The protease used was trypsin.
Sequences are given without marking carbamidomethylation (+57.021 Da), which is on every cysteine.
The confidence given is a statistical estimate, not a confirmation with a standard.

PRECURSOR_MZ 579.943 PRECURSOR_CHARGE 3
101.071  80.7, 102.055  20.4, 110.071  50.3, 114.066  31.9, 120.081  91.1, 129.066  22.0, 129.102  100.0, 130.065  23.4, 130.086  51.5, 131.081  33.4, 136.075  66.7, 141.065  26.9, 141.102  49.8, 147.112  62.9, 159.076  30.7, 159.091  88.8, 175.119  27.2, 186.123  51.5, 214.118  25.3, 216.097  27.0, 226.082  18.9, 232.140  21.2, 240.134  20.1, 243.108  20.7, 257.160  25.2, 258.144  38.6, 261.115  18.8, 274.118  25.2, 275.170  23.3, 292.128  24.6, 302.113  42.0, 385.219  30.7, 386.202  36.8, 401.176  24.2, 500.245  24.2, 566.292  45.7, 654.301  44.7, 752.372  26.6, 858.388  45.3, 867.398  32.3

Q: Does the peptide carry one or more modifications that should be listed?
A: No modification to report.

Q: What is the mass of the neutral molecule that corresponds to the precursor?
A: First m/z − 1.00728, then × 3: 1736.807 Da.

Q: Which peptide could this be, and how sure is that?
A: ASQNVGTNVDWYQQK
How sure: 99%

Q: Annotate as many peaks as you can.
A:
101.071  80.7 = Q immonium, 102.055  20.4 = ?, 110.071  50.3 = ?, 114.066  31.9 = ?, 120.081  91.1 = ?, 129.066  22.0 = ?, 129.102  100.0 = y1-18, 130.065  23.4 = ?, 130.086  51.5 = y1-17, 131.081  33.4 = a2, 136.075  66.7 = Y immonium, 141.065  26.9 = b2-18, 141.102  49.8 = ?, 147.112  62.9 = y1, 159.076  30.7 = b2, 159.091  88.8 = W immonium, 175.119  27.2 = ?, 186.123  51.5 = ?, 214.118  25.3 = ?, 216.097  27.0 = ?, 226.082  18.9 = ?, 232.140  21.2 = ?, 240.134  20.1 = ?, 243.108  20.7 = ?, 257.160  25.2 = y2-18, 258.144  38.6 = y2-17, 261.115  18.8 = ?, 274.118  25.2 = ?, 275.170  23.3 = y2, 292.128  24.6 = ?, 302.113  42.0 = ?, 385.219  30.7 = y3-18, 386.202  36.8 = y3-17, 401.176  24.2 = b4, 500.245  24.2 = b5, 566.292  45.7 = y4, 654.301  44.7 = ?, 752.372  26.6 = y5, 858.388  45.3 = ?, 867.398  32.3 = y6

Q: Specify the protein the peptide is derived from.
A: Ig-like domain-containing protein (AABR07060872.1, A0A8I6AAY0), residues 25 to 39.